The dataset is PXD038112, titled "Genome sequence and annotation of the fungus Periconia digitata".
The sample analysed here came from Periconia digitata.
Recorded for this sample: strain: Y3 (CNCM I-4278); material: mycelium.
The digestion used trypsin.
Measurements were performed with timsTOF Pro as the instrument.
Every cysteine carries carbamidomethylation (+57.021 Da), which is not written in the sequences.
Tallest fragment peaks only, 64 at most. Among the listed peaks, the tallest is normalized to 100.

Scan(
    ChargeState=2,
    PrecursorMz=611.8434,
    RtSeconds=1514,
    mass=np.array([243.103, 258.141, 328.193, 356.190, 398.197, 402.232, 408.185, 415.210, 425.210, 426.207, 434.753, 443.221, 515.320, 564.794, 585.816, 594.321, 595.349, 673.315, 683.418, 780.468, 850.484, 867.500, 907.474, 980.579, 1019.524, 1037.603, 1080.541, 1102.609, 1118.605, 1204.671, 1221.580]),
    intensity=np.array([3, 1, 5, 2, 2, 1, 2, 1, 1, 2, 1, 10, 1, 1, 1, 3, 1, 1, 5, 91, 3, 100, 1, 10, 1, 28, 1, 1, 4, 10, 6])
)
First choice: NAGISPAPINLR
Posterior probability: 99%
Mods: none | Chemical formula: C53H91N17O16 | Source protein: Vacuolar protein sorting-associated protein 1 (PDIGIT_LOCUS2932, A0A9W4U4V0) | Protein's organism: Periconia digitata | Neutral mass: 1221.672 Da | Order taken from the database: N1-A2, A7-P8, I9-R12
Explained peaks:
y4: 515.32
y6: 683.42
y7: 780.47
y8: 867.50
y9: 980.58
y10: 1037.60
b3: 243.10
b4: 356.19
b5: 443.22
y5-NH3: 595.35
b5-H2O: 425.21
a4: 328.19
GIS internal: 258.14